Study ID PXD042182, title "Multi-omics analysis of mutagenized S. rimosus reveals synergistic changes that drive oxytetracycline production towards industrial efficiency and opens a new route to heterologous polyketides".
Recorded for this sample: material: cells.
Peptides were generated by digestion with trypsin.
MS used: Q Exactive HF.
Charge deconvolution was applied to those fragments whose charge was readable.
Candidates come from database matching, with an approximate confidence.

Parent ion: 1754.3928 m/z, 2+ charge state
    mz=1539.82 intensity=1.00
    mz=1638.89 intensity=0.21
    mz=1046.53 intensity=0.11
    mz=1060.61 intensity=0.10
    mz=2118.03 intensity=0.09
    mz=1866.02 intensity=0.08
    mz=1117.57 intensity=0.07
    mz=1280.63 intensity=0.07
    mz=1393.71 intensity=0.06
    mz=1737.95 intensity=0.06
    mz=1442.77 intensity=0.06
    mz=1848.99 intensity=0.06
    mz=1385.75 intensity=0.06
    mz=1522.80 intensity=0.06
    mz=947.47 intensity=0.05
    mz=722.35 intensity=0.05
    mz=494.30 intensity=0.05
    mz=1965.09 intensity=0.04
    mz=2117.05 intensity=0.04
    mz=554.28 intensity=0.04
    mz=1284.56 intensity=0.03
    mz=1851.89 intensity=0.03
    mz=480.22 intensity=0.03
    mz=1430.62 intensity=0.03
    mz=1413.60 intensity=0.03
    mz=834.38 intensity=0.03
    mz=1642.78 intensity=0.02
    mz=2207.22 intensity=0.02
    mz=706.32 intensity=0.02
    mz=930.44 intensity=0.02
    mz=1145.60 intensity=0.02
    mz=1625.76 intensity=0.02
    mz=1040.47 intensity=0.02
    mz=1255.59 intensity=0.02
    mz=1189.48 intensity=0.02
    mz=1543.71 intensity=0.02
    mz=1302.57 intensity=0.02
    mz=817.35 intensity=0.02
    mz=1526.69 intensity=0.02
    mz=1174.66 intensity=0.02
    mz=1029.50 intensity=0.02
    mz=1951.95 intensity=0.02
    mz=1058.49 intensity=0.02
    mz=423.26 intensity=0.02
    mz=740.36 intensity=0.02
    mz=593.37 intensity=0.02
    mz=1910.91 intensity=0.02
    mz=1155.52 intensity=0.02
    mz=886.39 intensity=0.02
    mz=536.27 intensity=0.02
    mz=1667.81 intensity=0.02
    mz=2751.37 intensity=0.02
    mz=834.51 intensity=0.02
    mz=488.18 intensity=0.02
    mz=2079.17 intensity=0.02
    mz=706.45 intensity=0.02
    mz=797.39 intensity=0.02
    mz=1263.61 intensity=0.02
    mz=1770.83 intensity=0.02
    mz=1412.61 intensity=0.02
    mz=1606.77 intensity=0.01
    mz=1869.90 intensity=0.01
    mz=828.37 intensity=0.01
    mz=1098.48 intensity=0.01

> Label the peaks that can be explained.
| m/z | ion |
|---|---|
| 423.26 | y3+ +YLK |
| 494.30 | y4+ +A |
| 593.37 | y5+ +V |
| 706.45 | y6+ +L |
| 834.51 | y7+ +Q |
| 1060.61 | y9+ +PE |
| 1174.66 | y10+ +N |
| 1385.75 | y12+ +PN |
| 1442.77 | y13+ +G |
| 1539.82 | y14+ +P |
| 1638.89 | y15+ +V |
| 1737.95 | y16+ +V |
| 1866.02 | y17+ +Q |
| 1965.09 | y18+ +V |
| 2207.22 | y20+ +EL |
| 1058.49 | b9+ |
| 1430.62 | b12+ +GWE |
| 1543.71 | b13+ +L |
| 1642.78 | b14+ +V |
| 1770.83 | b15+ +Q |
| 1869.90 | b16+ +V |
| 1522.80 | y14-NH3+ |
| 1848.99 | y17-NH3+ |
| 554.28 | b5-NH3+ |
| 740.36 | b6-NH3+ |
| 797.39 | b7-NH3+ |
| 1040.47 | b9-H2O+ |
| 1098.48 | b10-NH3+ |
| 1284.56 | b11-NH3+ |
| 1412.61 | b12-H2O+ |
| 1413.60 | b12-NH3+ |
| 1526.69 | b13-NH3+ |
| 1625.76 | b14-NH3+ |
| 1851.89 | b16-H2O+ |
| 1951.95 | b17-NH3+ |
| 480.22 | internal-PGPNN |
| 488.18 | internal-WGED |

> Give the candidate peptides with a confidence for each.
QILDTWGEDGWELVQVVPGPNNPEQLVAYLK
Confidence: confident